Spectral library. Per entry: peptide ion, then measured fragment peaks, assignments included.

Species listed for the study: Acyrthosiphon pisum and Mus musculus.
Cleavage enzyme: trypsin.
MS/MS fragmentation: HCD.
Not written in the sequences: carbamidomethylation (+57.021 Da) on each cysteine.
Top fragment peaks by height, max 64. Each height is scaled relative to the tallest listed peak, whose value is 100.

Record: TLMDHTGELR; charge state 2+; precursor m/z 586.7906
110.0713(30%)(immonium H) 112.0869(3%)(immonium R-NH3)
126.1277(4%) 127.1248(4%)
128.1343(4%) 129.1022(2%)
129.1315(5%) 129.1377(5%)
133.0429(4%) 134.1482(3%)
134.9932(2%) 143.1179(5%)
156.0767(2%) 158.0924(4%)(y1-NH3)
165.0038(3%) 169.1335(6%)
175.1189(20%)(y1) 176.0198(2%)
178.0532(5%) 187.1441(100%)(a2)
206.0304(5%) 210.0253(22%)
215.1390(26%)(b2) 217.1370(4%)
225.0982(3%)(int DH-CO) 239.1139(5%)(int HT)
253.0931(9%)(int DH) 271.1765(4%)(y2-NH3)
288.1190(3%)(int TGE) 288.2031(28%)(y2)
311.6803(9%) 347.6853(12%)(y6-H2O²⁺)
356.6905(12%)(y6²⁺) 384.1339(5%)(int MDH)
405.1988(6%)(y7-H2O²⁺) 414.2039(6%)(y7²⁺)
425.1783(3%)(int HTGE) 451.3201(4%)
461.7133(2%) 470.7188(7%)(y8-H2O²⁺)
474.2672(19%)(y4) 479.7242(10%)(y8²⁺)
485.1810(2%)(int MDHT) 536.2656(6%)(y9²⁺)
540.2047(2%) 557.3036(4%)(y5-H2O)
570.2703(3%)(a5) 575.3146(38%)(y5)
577.7869(2%)(precursor-H2O²⁺) 598.2657(3%)(b5)
653.2347(2%) 671.2452(4%)
694.3625(5%)(y6-H2O) 695.3464(4%)(y6-NH3)
712.3732(55%)(y6) 777.2787(4%)
784.3289(3%) 809.3902(4%)(y7-H2O)
810.3748(3%)(y7-NH3) 827.4001(39%)(y7)
885.3759(2%)(b8) 940.4302(6%)(y8-H2O)
941.4179(4%)(y8-NH3) 958.4410(54%)(y8)
Probability correct: 0.99

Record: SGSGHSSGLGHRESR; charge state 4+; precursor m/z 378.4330
110.0601(4%) 110.0712(59%)(immonium H)
117.0656(7%)(a2) 120.0807(8%)
123.0916(5%) 126.0549(3%)
126.1278(6%) 127.0865(3%)
127.1247(4%) 129.1022(6%)
129.1315(4%) 129.1377(3%)
130.0862(3%) 131.1381(3%)
134.1482(3%) 145.0607(5%)(b2)
154.0863(4%) 156.0768(3%)
158.0925(3%)(y1-NH3) 160.0426(3%)
166.0531(6%) 167.0193(12%)
167.0814(58%) 167.0924(4%)
167.1177(5%) 168.0892(17%)
169.0152(3%) 175.1189(16%)(y1)
178.0532(20%) 180.0489(3%)
184.0427(3%) 187.1077(3%)
192.0145(3%) 195.0876(6%)
210.0252(100%) 223.1553(3%)
225.0983(3%) 252.0196(4%)
262.1509(6%)(y2) 264.0197(3%)
265.0166(4%) 265.0278(5%)
291.2430(29%) 305.2145(3%)
312.1776(3%) 360.1045(3%)
361.0882(5%) 361.2484(4%)
402.2029(4%) 408.2063(8%)(y11³⁺)
427.2137(3%)(y12³⁺) 451.3202(5%)
460.7808(8%) 463.5534(3%)
499.7593(5%)(y9²⁺) 505.2550(4%)
534.7660(3%)(y10-NH3²⁺) 543.2751(23%)(y10²⁺)
562.3162(5%) 611.8053(4%)(y11²⁺)
618.3372(5%) 675.3394(3%)
724.3458(3%)(y6-NH3) 804.3836(3%)
Probability correct: 0.99

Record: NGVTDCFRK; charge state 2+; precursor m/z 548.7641
110.0712(3%) 120.0807(2%)(immonium F)
126.1277(3%) 127.0502(7%)
127.1248(5%) 127.1310(4%)
128.1281(5%) 129.1022(14%)(y1-H2O)
133.0430(4%)(immonium C(cam)) 144.0767(20%)(a2)
147.1128(2%)(y1) 157.0971(3%)(int GV)
160.0426(4%) 172.0717(58%)(b2)
175.1189(9%) 178.0532(5%)
209.0920(4%) 210.0253(5%)
212.1030(7%) 217.0820(3%)(int TD)
226.1187(10%) 234.1237(3%)
253.1297(3%)(b3-H2O) 254.1136(9%)(b3-NH3)
262.1187(3%) 271.1402(18%)(b3)
271.1761(3%) 286.1873(3%)(y2-NH3)
302.0515(4%) 303.2141(3%)(y2)
305.6602(4%)(y4²⁺) 355.1612(2%)(b4-NH3)
363.1737(3%)(y5²⁺) 377.1123(3%)(int TDC)
404.6920(3%)(y6-H2O²⁺) 413.6975(10%)(y6²⁺)
450.2823(5%)(y3) 482.2180(11%)
491.7424(3%)(y8²⁺) 496.7348(4%)
520.4046(7%) 532.2880(4%)
540.2508(3%)(precursor-NH3²⁺) 593.2863(5%)(y4-NH3)
597.2451(8%) 610.3129(38%)(y4)
654.2664(2%) 680.2817(6%)
698.2924(33%) 707.3284(3%)(y5-H2O)
708.3130(4%)(y5-NH3) 725.3396(29%)(y5)
782.3607(5%) 797.3610(3%)
808.3771(7%)(y6-H2O) 809.3604(7%)(y6-NH3)
826.3871(100%)(y6) 836.3720(4%)
854.3818(3%) 864.3660(2%)
925.4557(10%)(y7) 982.4791(9%)(y8)
983.4097(3%) 992.4620(8%)
Probability correct: 0.99